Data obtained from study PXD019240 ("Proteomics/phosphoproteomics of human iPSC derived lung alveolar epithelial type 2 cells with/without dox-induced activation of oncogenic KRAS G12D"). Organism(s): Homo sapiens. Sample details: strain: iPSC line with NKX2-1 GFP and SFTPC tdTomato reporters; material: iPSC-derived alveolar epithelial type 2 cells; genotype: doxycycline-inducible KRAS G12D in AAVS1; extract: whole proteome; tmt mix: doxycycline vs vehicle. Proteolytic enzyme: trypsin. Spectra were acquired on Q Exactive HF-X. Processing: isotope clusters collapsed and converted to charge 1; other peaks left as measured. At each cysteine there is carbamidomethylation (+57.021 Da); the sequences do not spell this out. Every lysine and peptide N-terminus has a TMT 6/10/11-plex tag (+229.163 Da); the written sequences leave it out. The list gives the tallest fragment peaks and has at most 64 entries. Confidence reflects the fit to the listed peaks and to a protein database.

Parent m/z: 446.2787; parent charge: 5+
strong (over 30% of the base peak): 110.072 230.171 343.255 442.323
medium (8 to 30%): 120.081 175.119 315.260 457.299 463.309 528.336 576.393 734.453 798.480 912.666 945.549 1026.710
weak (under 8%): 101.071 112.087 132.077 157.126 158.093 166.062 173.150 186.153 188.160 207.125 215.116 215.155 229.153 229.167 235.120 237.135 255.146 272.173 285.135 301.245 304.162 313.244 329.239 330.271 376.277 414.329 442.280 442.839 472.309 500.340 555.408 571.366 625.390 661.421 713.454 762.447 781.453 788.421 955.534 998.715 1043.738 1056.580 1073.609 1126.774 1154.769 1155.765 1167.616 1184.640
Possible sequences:
#1 LVIKNQQFHKER | very high, 99%
Mods: only the fixed ones
Molecular formula: C93[13C]12H174N25[15N]3O24
Monoisotopic mass: 2226.3569 Da
Precursor error: +0.1 ppm
Bond coverage: 11 of 11
Annotation:
  101.071 immonium Q
  110.072 immonium H
  112.087 immonium R-NH3
  120.081 immonium F
  158.093 y1-NH3
  175.119 y1
  230.171 whole tag
  285.135 int(FH)
  304.162 y2
  315.260 a1
  343.255 b1
  414.329 a2
  442.323 b2
  472.309 int(KN)
  555.408 b3
  661.421 y3
  713.454 int(IKNQ)
  781.453 y4-NH3
  798.480 y4
  912.666 b4
  945.549 y5
  998.715 a5
  1026.710 b5
  1056.580 y6-NH3
  1073.609 y6
  1126.774 a6
  1154.769 b6
  1155.765 b6+i
  1184.640 y7-NH3